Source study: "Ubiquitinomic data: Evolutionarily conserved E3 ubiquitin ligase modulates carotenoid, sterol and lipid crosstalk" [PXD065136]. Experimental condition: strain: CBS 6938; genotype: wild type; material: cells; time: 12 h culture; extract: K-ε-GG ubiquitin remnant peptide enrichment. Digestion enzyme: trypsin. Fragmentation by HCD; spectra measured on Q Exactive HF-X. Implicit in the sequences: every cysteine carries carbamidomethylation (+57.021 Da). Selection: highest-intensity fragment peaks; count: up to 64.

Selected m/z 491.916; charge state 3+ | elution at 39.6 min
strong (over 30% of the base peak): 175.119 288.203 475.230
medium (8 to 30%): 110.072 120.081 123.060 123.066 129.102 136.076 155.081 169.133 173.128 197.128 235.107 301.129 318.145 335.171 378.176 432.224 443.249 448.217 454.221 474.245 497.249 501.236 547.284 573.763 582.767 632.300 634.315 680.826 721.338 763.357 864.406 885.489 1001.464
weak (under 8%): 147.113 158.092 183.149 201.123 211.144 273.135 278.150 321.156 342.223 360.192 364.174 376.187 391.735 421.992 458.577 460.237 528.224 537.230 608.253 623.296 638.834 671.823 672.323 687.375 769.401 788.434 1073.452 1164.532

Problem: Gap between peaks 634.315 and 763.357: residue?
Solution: The two peaks differ by 129.042; this matches glutamate (E), residue mass 129.043.

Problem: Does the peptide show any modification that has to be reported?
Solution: No, none.

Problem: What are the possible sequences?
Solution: IPVYHTESGSDLR [very strong, 99%]

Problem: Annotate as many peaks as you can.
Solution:
immonium H: 110.07
immonium Y: 136.08
y1-17: 158.09
int PV-28: 169.13
y1: 175.12
a2: 183.15
int PV: 197.13
b2: 211.14
int YH-28: 273.14
y2: 288.20
int YH: 301.13
int PVY: 360.19
y12(3+): 454.22
int PVYH: 497.25
y9(2+): 501.24
y5: 547.28
y10-18(2+): 573.76
y10(2+): 582.77
y11-18(2+): 623.30
y11(2+): 632.30
y6: 634.32
y12-18(2+): 671.82
y12-18(2+) M+1: 672.32
y12(2+): 680.83
y7: 763.36
y8: 864.41
y9: 1001.46
y10: 1164.53